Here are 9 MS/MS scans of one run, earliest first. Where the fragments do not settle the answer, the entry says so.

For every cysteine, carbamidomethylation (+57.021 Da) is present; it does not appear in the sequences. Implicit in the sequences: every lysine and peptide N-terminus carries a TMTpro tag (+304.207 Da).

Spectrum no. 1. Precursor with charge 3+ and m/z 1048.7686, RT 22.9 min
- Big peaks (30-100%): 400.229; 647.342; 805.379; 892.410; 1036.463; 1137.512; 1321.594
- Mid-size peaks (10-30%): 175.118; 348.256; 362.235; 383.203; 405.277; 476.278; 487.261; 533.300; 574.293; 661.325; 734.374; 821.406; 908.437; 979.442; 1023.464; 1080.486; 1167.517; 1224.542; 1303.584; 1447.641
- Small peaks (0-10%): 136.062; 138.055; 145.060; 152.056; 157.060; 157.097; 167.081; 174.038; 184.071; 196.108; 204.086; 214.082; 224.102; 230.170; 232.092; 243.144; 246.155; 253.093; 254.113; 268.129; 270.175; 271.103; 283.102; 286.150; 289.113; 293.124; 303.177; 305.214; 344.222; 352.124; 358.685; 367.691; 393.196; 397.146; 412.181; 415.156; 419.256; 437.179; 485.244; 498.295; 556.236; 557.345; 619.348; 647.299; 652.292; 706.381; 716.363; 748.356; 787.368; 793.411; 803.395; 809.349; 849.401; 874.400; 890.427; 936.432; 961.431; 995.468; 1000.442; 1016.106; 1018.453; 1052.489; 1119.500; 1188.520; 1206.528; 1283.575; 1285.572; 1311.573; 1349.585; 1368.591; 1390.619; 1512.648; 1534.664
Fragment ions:
mz,ion
175.118,y1
286.150,y2-NH3
303.177,y2
305.214,tag ion
362.235,b1
419.256,b2
476.278,b3
748.356,y6
961.431,b6
Assignment: GGGELY[Phospho]IDYEEEEMES[Phospho]VEQSTQR via the M+2 peak - 0.15 or GGGELY[Phospho]IDY[Phospho]EEEEMESVEQSTQR via the M+2 peak - 0.15
Precursor neutral mass: 3143.284 Da (M+2 peak)

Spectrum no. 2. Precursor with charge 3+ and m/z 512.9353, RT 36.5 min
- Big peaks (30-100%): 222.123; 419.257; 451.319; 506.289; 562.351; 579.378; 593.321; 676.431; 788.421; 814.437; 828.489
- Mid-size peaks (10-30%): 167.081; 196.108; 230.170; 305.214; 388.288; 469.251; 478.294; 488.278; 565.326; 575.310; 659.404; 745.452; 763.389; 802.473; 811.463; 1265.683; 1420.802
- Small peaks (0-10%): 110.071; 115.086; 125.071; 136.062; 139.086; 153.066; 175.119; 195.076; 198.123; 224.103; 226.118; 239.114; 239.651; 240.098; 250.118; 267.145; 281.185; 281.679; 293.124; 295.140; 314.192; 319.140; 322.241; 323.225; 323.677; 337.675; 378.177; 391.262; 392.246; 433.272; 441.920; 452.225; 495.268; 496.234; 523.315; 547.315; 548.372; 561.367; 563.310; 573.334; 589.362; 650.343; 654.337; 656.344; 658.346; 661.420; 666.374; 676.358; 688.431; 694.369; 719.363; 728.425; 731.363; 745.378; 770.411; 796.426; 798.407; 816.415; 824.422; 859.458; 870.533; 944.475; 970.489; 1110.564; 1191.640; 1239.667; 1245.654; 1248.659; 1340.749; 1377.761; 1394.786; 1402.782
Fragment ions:
mz,ion
198.123,int. PQ-CO
226.118,int. PQ
281.679,y2-NH3++
305.214,tag ion
391.262,a1
419.257,b1
451.319,y1
478.294,a2
488.278,b2-H2O
506.289,b2
561.367,y2-H2O
562.351,y2-NH3
565.326,a3
575.310,b3-H2O
579.378,y2
593.321,b3
659.404,y3-NH3
666.374,a4
676.358,b4-H2O
676.431,y3
694.369,b4
745.452,y4-H3PO4
763.389,b5-H3PO4
944.475,y5
Assignment: NSSTS[Phospho]PQK - 0.99
Molecular formula: C49[13C]14H108N13[15N]4O24P
Backbone bonds with an ion: 7 of 7
Organism: Mus musculus
Precursor neutral mass: 1535.784 Da

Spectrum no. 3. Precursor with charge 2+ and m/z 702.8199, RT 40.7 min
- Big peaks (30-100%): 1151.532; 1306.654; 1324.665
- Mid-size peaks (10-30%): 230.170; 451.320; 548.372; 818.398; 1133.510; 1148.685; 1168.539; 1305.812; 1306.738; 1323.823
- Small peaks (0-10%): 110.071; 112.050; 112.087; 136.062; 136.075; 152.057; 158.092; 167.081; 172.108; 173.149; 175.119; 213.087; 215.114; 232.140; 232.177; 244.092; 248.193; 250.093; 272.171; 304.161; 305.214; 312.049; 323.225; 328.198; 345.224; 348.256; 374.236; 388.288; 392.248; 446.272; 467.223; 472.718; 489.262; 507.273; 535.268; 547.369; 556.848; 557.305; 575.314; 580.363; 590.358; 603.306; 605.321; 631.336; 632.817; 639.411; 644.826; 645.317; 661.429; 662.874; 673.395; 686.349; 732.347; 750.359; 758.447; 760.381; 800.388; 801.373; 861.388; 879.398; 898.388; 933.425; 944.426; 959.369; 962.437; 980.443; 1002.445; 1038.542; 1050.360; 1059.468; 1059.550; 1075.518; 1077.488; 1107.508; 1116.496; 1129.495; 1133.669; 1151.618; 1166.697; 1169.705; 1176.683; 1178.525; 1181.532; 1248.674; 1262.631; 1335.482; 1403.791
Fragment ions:
mz,ion
112.087,imm(R-NH3)
158.092,y1-NH3
175.119,y1
215.114,y2-NH3
232.140,y2
305.214,tag ion
328.198,y3-NH3
345.224,y3
446.272,y4
489.262,b2-H3PO4
557.305,y5-H2O
575.314,y5
603.306,b3-H3PO4
686.349,y6-H2O
732.347,b4-H3PO4
800.388,y7-H2O
801.373,y7-NH3
818.398,y7
861.388,b5-H3PO4
933.425,y8
959.369,b5
962.437,b6-H3PO4
1075.518,b7-H3PO4
Assignment: S[Phospho]DNEETLGR - 0.90
Molecular formula: C47[13C]7H91N14[15N]2O25P
Backbone bonds with an ion: 7 of 8
Organism: Mus musculus
Precursor neutral mass: 1403.625 Da

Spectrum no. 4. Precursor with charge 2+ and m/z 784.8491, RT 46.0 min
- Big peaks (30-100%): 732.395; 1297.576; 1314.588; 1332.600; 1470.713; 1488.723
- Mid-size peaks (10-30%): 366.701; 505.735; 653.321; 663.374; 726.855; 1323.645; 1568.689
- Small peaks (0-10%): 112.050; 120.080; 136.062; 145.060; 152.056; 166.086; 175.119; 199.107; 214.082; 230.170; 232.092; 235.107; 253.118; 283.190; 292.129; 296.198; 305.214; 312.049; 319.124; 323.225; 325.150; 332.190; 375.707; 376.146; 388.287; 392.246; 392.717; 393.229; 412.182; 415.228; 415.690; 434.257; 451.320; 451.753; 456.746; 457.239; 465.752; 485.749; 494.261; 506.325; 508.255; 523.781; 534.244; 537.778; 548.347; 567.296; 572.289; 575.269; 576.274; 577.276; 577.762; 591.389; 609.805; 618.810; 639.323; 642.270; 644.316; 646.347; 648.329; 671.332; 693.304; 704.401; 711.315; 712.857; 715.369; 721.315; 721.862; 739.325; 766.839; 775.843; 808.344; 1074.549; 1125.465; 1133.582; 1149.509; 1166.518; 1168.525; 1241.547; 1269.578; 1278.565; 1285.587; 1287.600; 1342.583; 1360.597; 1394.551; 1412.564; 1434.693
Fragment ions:
mz,ion
120.080,imm(F)
166.086,y1
214.082,int. GSS-H2O
232.092,int. GSS
235.107,y2-H2O
253.118,y2
292.129,y3-H2O
305.214,tag ion
319.124,int. SSGS
392.246,b1
465.752,b6-H3PO4++
494.261,b7-H3PO4++
505.735,b6-H2O++
534.244,b7-H2O++
537.778,b8-H3PO4++
548.347,b2
577.762,b8-H2O++
609.805,b10-H3PO4++
642.270,y7
646.347,b3-NH3
653.321,b11-H3PO4++
663.374,b3
693.304,b11-H2O++
721.315,y8-H2O
732.395,b4-H3PO4
739.325,y8
775.843,parent-H2O++
808.344,y9-H3PO4
1074.549,b8-H3PO4
1241.547,b9-H2O
1568.689,parent
Assignment: SRDS[Phospho]PTGSSGSF - 0.99
Molecular formula: C55[13C]7H99N16[15N]2O27P
Backbone bonds with an ion: 7 of 11
Organism: Mus musculus
Precursor neutral mass: 1567.684 Da

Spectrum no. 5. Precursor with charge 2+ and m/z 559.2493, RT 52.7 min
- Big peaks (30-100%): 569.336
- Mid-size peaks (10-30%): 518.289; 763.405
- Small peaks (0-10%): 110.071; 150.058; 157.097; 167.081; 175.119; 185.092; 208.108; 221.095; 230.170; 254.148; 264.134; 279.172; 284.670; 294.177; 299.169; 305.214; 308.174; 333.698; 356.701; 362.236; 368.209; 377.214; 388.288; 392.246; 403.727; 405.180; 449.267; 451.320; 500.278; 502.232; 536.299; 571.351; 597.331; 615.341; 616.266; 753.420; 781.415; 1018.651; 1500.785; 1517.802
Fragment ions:
mz,ion
150.058,y1
221.095,y2
305.214,tag ion
362.236,b1
405.180,y4
449.267,b2
502.232,y5
518.289,b3-H3PO4
615.341,b4-H3PO4
616.266,b3
Assignment: GSS[Phospho]PPSAM - 0.99
Molecular formula: C37[13C]7H74N9[15N]2O18PS
Backbone bonds with an ion: 6 of 7
Organism: Mus musculus
Precursor neutral mass: 1116.484 Da

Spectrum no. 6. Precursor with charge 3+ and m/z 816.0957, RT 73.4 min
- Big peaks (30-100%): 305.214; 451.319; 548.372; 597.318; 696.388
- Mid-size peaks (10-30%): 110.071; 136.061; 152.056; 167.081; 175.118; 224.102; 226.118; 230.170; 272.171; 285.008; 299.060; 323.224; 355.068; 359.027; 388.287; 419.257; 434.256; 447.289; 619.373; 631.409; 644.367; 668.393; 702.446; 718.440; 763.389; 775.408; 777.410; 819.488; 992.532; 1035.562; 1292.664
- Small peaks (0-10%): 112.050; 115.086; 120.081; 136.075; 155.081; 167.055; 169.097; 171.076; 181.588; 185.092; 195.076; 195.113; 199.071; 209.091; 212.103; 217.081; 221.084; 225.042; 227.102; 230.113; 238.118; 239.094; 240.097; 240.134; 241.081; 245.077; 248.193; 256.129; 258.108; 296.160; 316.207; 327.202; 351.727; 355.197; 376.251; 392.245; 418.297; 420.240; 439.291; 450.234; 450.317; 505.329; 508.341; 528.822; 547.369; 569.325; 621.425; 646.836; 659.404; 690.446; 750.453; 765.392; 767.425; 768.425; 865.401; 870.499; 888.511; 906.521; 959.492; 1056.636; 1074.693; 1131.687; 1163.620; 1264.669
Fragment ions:
mz,ion
238.118,int. PSA-H2O
256.129,int. PSA
305.214,tag ion
316.207,y3-H3PO4++
327.202,int. LNV
351.727,y4-H3PO4++
355.197,int. PSAV
392.245,b1
451.319,y1
505.329,b2
528.822,y8-H3PO4++
548.372,y2
619.373,b3
631.409,y3-H3PO4
690.446,a4
702.446,y4-H3PO4
718.440,b4
819.488,b5
888.511,b6-H2O
906.521,b6
1035.562,b7
1056.636,y8-H3PO4
1163.620,b8
1264.669,a9
1292.664,b9
Assignment: SLNVTSEQEPSAVAT[Phospho]PK - 0.99
Molecular formula: C90[13C]14H175N22[15N]4O38P
Backbone bonds with an ion: 11 of 16
Organism: Mus musculus
Precursor neutral mass: 2445.265 Da

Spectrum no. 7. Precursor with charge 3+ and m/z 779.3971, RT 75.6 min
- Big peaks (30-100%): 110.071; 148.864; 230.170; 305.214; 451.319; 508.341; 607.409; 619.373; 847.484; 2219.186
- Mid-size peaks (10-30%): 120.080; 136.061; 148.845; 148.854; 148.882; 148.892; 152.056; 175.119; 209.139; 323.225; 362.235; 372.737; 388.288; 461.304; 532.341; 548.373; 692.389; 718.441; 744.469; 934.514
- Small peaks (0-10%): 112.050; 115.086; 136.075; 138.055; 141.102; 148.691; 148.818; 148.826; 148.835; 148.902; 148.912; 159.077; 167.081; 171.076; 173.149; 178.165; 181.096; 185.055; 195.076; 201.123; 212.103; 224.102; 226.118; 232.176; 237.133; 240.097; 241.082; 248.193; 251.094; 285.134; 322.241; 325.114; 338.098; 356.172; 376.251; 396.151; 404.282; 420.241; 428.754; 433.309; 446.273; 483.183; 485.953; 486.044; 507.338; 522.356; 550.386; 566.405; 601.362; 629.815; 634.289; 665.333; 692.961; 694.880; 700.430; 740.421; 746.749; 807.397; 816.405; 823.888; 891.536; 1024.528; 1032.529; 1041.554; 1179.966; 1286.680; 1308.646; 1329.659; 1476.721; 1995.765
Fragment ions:
mz,ion
110.071,imm(H)
120.080,imm(F)
159.077,int. AS
209.139,int. HV-CO
237.133,int. HV
285.134,int. FH
305.214,tag ion
356.172,int. AFH
362.235,b1
372.737,y4++
433.309,a2
446.273,y5++
451.319,y1
461.304,b2
508.341,y2
532.341,b3
601.362,b4-H2O
607.409,y3
619.373,b4
700.430,b5-H2O
718.441,b5
744.469,y4
816.405,b14-H3PO4++
847.484,b6
891.536,y5
934.514,b7
Assignment: GVASVESSS[Phospho]GEAFHVGK - 0.50 or GVASVESS[Phospho]SGEAFHVGK - 0.45
Organism: Bos taurus
Precursor neutral mass: 2335.169 Da

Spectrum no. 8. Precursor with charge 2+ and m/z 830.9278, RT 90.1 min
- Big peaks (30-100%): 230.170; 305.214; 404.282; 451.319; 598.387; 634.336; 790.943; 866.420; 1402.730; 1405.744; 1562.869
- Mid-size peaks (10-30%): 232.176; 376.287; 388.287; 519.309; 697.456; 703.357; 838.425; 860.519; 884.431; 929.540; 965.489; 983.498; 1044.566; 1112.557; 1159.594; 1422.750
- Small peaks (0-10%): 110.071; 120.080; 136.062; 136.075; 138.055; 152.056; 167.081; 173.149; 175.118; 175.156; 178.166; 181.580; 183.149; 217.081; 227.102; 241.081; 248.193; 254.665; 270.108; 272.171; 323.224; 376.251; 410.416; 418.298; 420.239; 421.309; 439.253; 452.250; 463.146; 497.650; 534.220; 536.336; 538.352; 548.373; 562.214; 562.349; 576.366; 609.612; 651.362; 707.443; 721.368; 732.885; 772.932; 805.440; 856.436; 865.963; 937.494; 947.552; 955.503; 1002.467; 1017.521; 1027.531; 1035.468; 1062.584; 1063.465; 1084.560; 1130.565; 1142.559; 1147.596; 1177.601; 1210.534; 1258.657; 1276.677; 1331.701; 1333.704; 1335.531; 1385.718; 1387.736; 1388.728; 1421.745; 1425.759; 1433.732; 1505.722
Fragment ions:
mz,ion
120.080,imm(F)
136.075,imm(Y)
305.214,tag ion
451.319,y1
598.387,y2
634.336,b3
697.456,y3
866.420,b5-H3PO4
929.540,y5-H3PO4
965.489,b6-H3PO4
1035.468,a6
1063.465,b6
1112.557,b7-H3PO4
1210.534,b7
Assignment: EEAYS[Phospho]VFK - 0.95
Molecular formula: C61[13C]14H116N11[15N]4O24P
Backbone bonds with an ion: 4 of 7
Organism: Mus musculus
Precursor neutral mass: 1659.841 Da

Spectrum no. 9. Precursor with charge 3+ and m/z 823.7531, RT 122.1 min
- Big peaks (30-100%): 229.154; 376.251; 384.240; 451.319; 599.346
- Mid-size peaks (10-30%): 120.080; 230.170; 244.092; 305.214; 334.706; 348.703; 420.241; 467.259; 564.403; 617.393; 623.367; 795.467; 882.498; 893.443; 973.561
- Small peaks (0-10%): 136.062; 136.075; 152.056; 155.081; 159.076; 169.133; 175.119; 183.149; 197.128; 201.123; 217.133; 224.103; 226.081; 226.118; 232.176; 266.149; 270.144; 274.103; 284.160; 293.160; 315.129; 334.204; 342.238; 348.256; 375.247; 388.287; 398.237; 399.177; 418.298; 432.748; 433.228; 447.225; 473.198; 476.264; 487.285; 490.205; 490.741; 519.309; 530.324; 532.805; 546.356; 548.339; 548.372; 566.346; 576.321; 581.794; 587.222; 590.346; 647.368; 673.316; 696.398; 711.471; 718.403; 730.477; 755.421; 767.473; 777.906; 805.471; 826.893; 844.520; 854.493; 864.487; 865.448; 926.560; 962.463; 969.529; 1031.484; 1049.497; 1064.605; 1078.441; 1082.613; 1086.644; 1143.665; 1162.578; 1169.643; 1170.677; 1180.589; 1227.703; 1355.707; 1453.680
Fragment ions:
mz,ion
229.154,y2
266.149,int. PVS-H2O
274.103,int. SAD
284.160,int. PVS
305.214,tag ion
315.129,int. ADQ
342.238,y3
348.256,a1
376.251,b1
530.324,b3
599.346,b4-H3PO4
696.398,b5-H3PO4
795.467,b6-H3PO4
865.448,a6
882.498,b7-H3PO4
893.443,b6
962.463,b7-H2O
969.529,b8-H3PO4
1049.497,b8-H2O
1082.613,b9-H3PO4
1162.578,b9-H2O
1169.643,b10-H3PO4
1180.589,b9
1355.707,b12-H3PO4
1453.680,b12
Assignment: APGS[Phospho]PVSSLSADQASSSTLLPL - 0.99
Molecular formula: C97[13C]7H175N24[15N]2O40P
Backbone bonds with an ion: 7 of 21
Organism: Mus musculus
Precursor neutral mass: 2468.237 Da

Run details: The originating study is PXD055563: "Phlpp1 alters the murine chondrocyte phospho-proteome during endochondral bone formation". Sample species: Mus musculus. Conditions of this sample: material: chondrocytes; extract: phosphopeptide enriched (Fe-NTA); fraction: 08. The proteins underwent trypsin digestion. The instrument used was Orbitrap Fusion Lumos.